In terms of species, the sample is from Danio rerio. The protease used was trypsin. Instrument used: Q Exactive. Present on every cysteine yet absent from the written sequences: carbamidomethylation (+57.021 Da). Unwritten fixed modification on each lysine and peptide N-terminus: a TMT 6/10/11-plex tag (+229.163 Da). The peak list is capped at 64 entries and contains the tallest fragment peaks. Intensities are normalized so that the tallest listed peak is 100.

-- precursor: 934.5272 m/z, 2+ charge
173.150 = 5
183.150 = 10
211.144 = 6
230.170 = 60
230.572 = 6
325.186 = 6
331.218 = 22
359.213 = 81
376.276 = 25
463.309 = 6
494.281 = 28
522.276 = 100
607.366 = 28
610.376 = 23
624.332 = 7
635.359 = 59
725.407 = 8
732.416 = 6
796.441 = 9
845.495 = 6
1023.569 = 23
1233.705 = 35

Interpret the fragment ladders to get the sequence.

The precursor at m/z 934.5272, charge 2+, has a neutral mass of 1867.040 Da.

Reading from the C-terminal end, the y series starts at water plus a proton (19.018):
y1 376.276: +357.258 = K(+229.16)
y2 463.309: +87.033 = S
y3 610.376: +147.067 = F
y4 725.407: +115.031 = D
y5 796.441: +71.034 = A
y? 1023.569: +227.128 = a gap, perhaps A + R, or L/I + N, or Q + V
y? 1233.705: +210.136 = a gap, perhaps L/I + P
Final y -> MH+: 634.34 = a stretch of undetermined residues

b series, read from the N-terminus, beginning at a proton (1.007):
b1 359.213: +358.206 = E with the terminal +229.16
b2 522.276: +163.063 = Y
b3 635.359: +113.083 = L/I
b4 732.416: +97.057 = P
b5 845.495: +113.079 = L/I

That gives EYLPL{227.128}ADFSK; these steps do not settle the rest. Each L may be isoleucine.

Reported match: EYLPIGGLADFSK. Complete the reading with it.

227.128 Da is GGL, whose residues add up to 227.127.
Its calculated mass is 1867.050 Da, and the precursor gives 1867.040.

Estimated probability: 99%
Marked peaks: 183.15 (int LP-CO), 211.14 (int LP), 230.17 (cleaved tag), 325.19 (int PIGG), 331.22 (a1), 359.21 (b1), 376.28 (y1), 463.31 (y2), 494.28 (a2), 522.28 (b2), 607.37 (a3), 610.38 (y3), 635.36 (b3), 725.41 (y4), 732.42 (b4), 796.44 (y5), 845.50 (b5), 1023.57 (y8), 1233.71 (y10)